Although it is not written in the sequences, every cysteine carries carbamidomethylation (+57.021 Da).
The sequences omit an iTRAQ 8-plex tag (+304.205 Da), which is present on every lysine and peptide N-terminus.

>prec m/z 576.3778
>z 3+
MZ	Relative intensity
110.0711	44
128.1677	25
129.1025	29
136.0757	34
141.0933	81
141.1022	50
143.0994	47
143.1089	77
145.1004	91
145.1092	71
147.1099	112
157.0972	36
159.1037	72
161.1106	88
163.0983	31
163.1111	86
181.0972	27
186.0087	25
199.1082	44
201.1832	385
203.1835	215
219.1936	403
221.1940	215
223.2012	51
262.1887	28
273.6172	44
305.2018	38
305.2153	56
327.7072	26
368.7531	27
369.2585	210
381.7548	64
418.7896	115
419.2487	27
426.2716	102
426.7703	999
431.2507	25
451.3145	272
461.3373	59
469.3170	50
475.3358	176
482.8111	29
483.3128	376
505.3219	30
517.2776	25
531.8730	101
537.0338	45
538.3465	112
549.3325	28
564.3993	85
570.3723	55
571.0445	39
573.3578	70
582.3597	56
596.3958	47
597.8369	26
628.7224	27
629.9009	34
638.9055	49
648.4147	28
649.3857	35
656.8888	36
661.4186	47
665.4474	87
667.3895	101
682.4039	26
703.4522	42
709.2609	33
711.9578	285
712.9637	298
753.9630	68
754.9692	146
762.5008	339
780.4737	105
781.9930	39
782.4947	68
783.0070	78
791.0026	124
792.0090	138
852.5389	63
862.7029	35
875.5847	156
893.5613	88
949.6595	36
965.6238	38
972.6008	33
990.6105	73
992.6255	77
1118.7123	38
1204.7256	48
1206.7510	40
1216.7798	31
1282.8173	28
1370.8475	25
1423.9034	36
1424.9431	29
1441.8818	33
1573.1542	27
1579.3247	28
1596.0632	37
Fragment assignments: 451.3145 -> y1, 564.3993 -> y2, 665.4474 -> y3, 762.5008 -> y4, 381.7548 -> y4++, 875.5847 -> y5, 990.6105 -> y6, 369.2585 -> b1++, 852.5389 -> b2, 426.7703 -> b2++, 965.6238 -> b3, 483.3128 -> b3++, 582.3597 -> b5++, 638.9055 -> b6++, 648.4147 -> y3-NH3, 972.6008 -> y6-H2O, 573.3578 -> b5-H2O++, 629.9009 -> b6-H2O++, 570.3723 -> p-H2O+++, 305.2153 -> cleaved tag
Assignment: KDLPTLK 0.99
Modified residues: only the fixed ones
Molecular formula: C58[13C]21H139N18[15N]3O20
Calculated mass: 1726.1121 Da
Precursor mass error: -0.3 ppm
Backbone bonds with an ion: 6 of 6
Order not fixed by the main ion series: none

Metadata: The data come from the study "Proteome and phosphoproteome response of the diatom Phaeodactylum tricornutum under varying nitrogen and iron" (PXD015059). Species sampled: Phaeodactylum tricornutum. Sample conditions: material: cells; fraction: fraction 1. Recorded on LTQ Orbitrap Velos.